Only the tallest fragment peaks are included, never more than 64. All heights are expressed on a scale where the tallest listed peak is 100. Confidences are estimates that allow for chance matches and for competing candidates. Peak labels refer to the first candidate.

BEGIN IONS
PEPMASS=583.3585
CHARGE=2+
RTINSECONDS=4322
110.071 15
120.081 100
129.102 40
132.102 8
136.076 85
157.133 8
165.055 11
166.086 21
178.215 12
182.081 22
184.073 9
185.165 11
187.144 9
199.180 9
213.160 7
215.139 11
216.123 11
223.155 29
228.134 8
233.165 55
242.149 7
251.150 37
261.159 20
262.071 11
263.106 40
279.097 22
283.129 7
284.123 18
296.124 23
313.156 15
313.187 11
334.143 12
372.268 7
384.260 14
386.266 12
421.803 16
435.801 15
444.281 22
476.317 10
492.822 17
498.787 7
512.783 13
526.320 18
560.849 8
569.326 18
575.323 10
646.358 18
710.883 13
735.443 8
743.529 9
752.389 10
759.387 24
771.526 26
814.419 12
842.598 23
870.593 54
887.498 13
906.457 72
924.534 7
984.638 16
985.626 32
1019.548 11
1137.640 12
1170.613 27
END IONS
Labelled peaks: 120.081 = F immonium, 136.076 = Y immonium, 182.081 = y1, 279.097 = y2-NH3, 296.124 = y2, 386.266 = b6^2+, 435.801 = b7^2+, 492.822 = b8^2+, 743.529 = a6, 771.526 = b6, 842.598 = a7, 870.593 = b7, 924.534 = y7, 984.638 = b8
Putative peptide: KIRLFLVNY (0.99)
Modifications: none; Error: +0.5 ppm; Bond coverage: 4 of 8; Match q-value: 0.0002; Source protein: Glycolipid transfer protein (GLTP, Q9NZD2); Residues: 179-187; Neutral mass: 1164.702 Da; Residues the ladder does not order: K1-I2, R3-L6

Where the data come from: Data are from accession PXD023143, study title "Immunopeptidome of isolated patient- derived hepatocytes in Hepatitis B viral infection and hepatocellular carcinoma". Taxonomy: Homo sapiens. Sample details: extract: HLA-I bound peptides (immunoprecipitation). Which protease was used? None; the peptides were measured undigested. Run on Orbitrap Fusion Lumos, fragmented with HCD.